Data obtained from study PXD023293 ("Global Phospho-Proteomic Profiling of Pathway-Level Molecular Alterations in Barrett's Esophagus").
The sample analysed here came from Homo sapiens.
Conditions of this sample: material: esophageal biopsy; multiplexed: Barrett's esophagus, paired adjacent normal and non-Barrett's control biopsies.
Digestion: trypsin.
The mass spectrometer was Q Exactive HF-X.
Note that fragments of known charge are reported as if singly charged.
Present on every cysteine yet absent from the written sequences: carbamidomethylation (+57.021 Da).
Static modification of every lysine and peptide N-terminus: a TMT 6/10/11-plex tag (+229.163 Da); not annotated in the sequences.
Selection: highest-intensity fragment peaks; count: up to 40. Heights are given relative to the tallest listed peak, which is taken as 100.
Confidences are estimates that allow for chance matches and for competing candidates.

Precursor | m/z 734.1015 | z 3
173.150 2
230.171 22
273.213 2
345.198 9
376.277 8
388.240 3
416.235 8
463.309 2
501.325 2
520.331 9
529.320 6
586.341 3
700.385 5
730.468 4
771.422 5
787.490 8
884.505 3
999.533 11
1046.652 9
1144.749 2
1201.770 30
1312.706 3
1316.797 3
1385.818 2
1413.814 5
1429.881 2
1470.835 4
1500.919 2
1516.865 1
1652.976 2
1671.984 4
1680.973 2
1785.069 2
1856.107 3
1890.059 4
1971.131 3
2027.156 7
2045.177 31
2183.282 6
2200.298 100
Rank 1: DALGNAIDGKGPIGSK
Reliability: 0.99
Formula: C88[13C]12H169N22[15N]3O29 | Calculated monoisotopic mass: 2199.2832 Da | Mass error: -0.2 ppm | Cleavages seen: 14 of 15 | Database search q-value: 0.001 | Protein: ATP synthase F(1) complex subunit alpha, mitochondrial (ATP5F1A, P25705) | Location: 152-167 | Specificity: one end was not made by the enzyme
Fragment ions: [(230.171, "whole tag"), (345.198, "b1"), (376.277, "y1"), (388.240, "a2"), (416.235, "b2"), (463.309, "y2"), (501.325, "a3"), (520.331, "y3"), (529.320, "b3"), (586.341, "b4"), (700.385, "b5"), (730.468, "y5"), (771.422, "b6"), (787.490, "y6"), (884.505, "b7"), (999.533, "b8"), (1144.749, "y7"), (1201.770, "y8"), (1316.797, "y9"), (1385.818, "a10"), (1413.814, "b10"), (1429.881, "y10"), (1470.835, "b11"), (1500.919, "y11"), (1652.976, "a13"), (1671.984, "y13"), (1680.973, "b13"), (1785.069, "y14"), (1856.107, "y15"), (2200.298, "parent")]